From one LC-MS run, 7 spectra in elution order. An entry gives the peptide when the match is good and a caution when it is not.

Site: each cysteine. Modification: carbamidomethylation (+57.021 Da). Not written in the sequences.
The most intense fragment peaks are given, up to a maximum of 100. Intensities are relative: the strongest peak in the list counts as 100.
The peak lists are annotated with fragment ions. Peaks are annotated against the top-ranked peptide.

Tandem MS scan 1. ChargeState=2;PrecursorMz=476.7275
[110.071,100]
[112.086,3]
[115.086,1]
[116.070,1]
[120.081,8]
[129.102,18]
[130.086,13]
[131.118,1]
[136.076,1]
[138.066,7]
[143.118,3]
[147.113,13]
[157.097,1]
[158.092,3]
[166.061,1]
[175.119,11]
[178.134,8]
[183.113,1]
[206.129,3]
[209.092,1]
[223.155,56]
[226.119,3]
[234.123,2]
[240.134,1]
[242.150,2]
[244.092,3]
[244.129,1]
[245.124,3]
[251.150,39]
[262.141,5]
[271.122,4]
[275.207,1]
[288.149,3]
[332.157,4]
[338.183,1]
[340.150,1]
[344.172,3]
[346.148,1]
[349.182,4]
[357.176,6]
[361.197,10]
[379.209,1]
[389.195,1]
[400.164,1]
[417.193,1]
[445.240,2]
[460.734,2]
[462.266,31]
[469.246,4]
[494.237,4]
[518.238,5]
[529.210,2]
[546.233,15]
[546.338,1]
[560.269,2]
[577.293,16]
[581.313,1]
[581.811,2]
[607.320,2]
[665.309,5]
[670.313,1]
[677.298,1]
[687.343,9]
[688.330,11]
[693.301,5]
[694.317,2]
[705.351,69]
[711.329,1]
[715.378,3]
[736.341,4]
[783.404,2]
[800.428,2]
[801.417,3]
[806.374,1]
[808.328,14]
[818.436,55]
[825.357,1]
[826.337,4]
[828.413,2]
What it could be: unknown

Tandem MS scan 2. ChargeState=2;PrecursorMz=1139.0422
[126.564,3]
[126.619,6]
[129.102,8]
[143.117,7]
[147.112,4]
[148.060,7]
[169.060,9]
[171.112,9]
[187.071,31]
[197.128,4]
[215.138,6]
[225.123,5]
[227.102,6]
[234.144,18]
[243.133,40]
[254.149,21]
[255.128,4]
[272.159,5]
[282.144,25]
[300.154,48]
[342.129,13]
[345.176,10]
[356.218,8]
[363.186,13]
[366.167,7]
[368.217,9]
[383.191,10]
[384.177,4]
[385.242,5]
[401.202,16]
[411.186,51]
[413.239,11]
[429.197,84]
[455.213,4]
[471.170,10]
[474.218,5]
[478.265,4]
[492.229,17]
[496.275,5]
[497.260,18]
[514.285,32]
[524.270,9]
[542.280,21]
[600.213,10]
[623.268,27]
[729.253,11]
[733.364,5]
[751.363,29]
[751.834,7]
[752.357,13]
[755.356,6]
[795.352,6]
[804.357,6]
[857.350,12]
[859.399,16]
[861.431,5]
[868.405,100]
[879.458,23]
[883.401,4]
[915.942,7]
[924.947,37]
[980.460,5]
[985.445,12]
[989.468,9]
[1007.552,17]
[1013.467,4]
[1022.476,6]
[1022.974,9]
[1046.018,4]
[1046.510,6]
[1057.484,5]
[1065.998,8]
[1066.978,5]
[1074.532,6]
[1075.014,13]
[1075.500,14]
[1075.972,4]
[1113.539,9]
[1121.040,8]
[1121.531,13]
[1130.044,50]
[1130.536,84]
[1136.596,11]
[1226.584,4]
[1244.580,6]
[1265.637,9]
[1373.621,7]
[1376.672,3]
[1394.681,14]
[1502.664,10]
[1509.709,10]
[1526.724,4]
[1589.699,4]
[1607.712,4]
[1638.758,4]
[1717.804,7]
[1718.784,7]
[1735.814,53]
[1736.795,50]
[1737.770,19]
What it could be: no confident match

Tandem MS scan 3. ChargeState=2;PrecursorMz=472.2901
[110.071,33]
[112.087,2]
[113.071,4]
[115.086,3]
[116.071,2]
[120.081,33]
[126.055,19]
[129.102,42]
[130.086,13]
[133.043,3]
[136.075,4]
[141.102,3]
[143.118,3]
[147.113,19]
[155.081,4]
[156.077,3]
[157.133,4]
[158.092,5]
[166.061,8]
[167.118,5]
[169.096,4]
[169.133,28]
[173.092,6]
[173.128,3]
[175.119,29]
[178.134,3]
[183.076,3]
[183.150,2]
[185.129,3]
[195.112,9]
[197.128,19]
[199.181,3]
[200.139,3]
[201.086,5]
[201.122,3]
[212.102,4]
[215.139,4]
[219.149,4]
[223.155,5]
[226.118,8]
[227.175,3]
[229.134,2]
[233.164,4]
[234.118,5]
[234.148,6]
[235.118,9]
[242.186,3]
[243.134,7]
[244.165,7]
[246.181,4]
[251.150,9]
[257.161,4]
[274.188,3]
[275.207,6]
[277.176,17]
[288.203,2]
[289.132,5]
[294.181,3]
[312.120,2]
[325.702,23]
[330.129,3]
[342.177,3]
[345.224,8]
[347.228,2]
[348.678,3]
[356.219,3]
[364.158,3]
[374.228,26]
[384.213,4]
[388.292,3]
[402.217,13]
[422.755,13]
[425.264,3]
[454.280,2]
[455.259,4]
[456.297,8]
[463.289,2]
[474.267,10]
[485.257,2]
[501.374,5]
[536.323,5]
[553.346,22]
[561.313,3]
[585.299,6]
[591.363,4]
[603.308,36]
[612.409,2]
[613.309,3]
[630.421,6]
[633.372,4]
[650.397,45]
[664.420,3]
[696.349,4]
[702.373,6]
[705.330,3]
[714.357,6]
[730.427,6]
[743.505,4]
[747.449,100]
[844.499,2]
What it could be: unidentified

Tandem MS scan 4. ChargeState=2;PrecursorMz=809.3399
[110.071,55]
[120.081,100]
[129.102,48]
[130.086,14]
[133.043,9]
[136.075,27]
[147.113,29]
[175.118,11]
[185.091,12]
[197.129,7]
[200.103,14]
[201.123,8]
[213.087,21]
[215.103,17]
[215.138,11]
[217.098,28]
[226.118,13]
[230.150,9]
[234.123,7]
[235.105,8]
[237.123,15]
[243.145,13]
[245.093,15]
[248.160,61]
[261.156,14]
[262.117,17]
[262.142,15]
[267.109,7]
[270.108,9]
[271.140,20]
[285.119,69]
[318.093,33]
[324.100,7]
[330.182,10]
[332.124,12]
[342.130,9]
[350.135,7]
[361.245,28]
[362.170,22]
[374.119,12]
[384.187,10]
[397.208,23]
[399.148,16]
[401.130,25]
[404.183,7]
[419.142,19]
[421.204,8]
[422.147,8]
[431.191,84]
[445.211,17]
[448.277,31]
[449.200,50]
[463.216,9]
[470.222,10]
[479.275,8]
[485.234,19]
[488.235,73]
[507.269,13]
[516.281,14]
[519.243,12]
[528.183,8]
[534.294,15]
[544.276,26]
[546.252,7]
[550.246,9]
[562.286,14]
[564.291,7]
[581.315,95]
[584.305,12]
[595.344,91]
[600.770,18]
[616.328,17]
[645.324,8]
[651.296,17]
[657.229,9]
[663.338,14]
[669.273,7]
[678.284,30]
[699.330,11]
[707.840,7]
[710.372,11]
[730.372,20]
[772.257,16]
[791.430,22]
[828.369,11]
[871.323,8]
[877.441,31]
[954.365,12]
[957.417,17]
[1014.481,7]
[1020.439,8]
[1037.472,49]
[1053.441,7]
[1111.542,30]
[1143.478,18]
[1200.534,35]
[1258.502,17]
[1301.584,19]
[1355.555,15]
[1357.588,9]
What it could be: none found

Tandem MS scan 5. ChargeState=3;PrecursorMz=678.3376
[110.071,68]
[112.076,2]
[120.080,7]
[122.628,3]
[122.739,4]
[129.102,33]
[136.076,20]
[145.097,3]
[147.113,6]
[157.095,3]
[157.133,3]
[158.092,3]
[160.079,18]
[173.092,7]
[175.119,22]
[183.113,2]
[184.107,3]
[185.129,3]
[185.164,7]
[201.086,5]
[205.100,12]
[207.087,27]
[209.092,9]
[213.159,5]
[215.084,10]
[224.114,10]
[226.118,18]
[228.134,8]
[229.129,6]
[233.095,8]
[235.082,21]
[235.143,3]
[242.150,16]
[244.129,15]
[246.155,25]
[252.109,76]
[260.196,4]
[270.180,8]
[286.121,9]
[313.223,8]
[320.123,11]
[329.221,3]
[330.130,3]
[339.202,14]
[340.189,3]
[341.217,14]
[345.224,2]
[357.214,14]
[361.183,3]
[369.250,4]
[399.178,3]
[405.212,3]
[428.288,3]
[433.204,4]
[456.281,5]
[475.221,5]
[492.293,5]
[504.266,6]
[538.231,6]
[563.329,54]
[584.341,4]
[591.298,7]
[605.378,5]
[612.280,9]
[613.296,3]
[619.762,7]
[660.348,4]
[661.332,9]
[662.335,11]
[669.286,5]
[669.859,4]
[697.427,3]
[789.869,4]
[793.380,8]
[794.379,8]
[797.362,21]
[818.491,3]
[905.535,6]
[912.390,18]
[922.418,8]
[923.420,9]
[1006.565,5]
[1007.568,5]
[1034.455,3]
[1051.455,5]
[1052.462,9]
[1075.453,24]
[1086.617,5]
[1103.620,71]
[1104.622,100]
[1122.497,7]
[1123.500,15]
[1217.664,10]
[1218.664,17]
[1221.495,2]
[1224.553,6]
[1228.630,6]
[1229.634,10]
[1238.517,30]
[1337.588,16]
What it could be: no reliable match
Several fragments fit a peptide of similar m/z: MTAEEMASDELK (2+, m/z 677.80): y1 147.11, b2 233.10, y2 260.20, y4 504.27, y5 591.30, y6 662.34, y7 793.38, y8 922.42, y9 1051.46, y10 1122.50

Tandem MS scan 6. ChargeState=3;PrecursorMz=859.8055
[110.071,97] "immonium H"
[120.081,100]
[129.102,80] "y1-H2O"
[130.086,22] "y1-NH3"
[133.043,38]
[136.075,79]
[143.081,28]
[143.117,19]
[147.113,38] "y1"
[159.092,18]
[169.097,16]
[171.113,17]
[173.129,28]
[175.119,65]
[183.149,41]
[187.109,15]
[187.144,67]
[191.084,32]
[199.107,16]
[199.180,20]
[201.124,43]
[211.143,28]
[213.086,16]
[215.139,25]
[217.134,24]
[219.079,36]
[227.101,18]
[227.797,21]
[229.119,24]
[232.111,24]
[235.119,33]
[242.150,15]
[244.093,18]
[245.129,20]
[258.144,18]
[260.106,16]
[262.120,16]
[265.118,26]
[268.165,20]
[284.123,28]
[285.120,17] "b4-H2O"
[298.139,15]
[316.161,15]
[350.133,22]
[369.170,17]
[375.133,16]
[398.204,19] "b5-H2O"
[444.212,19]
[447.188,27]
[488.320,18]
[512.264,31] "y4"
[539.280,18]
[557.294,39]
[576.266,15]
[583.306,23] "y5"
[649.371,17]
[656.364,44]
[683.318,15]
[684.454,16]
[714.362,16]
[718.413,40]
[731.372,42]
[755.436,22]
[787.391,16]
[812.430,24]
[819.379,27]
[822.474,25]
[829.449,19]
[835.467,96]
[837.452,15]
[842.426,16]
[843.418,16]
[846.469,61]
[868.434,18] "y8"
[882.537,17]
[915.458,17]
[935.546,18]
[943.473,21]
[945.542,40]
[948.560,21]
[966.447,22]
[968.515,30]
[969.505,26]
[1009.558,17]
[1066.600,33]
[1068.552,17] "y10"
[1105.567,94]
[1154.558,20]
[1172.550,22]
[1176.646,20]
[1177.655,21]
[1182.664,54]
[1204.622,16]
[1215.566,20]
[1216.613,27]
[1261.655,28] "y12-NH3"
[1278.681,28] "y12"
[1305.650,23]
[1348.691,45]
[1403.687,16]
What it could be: {"SAGSLPLVSVSLSTPLTVADVAPHMK": "weak"}

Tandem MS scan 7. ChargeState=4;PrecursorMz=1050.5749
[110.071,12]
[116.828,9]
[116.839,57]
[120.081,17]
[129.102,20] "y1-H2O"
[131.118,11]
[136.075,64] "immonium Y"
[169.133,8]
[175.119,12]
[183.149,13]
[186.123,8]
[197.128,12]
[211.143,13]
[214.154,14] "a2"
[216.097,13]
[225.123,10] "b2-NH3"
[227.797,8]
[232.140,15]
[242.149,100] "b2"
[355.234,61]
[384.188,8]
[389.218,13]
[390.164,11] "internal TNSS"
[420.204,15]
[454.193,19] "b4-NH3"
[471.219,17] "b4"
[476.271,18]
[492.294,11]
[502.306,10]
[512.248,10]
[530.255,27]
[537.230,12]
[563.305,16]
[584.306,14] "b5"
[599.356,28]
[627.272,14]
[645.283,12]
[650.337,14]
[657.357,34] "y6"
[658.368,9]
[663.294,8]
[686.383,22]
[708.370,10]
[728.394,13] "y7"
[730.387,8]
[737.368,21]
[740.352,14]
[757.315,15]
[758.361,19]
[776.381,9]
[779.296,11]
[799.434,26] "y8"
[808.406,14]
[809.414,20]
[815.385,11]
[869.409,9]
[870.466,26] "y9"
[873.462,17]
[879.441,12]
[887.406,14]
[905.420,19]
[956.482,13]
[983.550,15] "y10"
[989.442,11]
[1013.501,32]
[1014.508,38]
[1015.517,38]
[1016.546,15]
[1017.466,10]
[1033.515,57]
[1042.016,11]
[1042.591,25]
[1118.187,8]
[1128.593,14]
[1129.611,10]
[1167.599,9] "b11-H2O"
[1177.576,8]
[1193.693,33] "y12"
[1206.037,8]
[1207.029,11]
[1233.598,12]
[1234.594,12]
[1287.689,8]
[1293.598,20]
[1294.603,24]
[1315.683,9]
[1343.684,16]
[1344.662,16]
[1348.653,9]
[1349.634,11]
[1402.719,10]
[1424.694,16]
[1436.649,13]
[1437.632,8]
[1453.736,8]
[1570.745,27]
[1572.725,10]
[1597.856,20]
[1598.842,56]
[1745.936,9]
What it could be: {"QLNDILTNSSVVIQNPVEPPKKDYSLLPLLAAAPQVGEK": "weak"}

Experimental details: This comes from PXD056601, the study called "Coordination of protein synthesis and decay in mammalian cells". Sample from Mus musculus. Proteolysis: trypsin. Fragment spectra were generated by HCD and measured on Orbitrap Exploris 480.